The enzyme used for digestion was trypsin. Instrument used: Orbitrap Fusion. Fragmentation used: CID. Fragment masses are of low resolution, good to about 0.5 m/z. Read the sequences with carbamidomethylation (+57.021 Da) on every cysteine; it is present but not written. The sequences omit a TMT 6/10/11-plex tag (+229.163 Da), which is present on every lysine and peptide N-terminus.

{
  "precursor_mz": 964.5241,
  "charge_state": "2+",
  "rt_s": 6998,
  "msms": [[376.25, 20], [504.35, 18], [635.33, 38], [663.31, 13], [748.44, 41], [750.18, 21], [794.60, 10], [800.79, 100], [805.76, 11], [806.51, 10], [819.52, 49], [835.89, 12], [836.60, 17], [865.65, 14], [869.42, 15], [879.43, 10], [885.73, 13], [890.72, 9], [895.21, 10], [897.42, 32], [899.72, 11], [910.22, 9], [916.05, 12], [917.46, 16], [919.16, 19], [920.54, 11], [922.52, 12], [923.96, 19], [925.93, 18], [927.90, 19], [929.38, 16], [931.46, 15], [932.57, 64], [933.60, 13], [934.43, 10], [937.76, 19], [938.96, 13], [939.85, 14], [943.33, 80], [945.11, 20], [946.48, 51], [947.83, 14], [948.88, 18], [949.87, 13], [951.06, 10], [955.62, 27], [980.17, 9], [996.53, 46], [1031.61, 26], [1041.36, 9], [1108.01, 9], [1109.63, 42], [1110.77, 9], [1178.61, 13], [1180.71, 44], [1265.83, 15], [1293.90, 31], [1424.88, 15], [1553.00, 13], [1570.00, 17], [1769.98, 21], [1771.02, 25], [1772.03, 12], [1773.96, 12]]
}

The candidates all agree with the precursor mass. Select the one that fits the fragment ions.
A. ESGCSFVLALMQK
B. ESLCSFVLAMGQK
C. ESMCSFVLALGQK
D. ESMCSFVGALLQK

A. How many b and y ions match? 19 for A, 6 for B, 5 for C and 5 for D.

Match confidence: 99%
Peak annotations:
- y_1, 376.25
- y_2, 504.35
- y_3, 635.33
- b_4, 663.31
- y_4, 748.44
- y_5, 819.52
- a_6, 869.42
- b_6-18, 879.43
- b_6, 897.42
- y_6, 932.57
- y_6 iso1, 933.60
- precursor-18^2, 955.62
- b_7, 996.53
- y_7, 1031.61
- b_8, 1109.63
- b_8 iso1, 1110.77
- y_8, 1178.61
- b_9, 1180.71
- y_9, 1265.83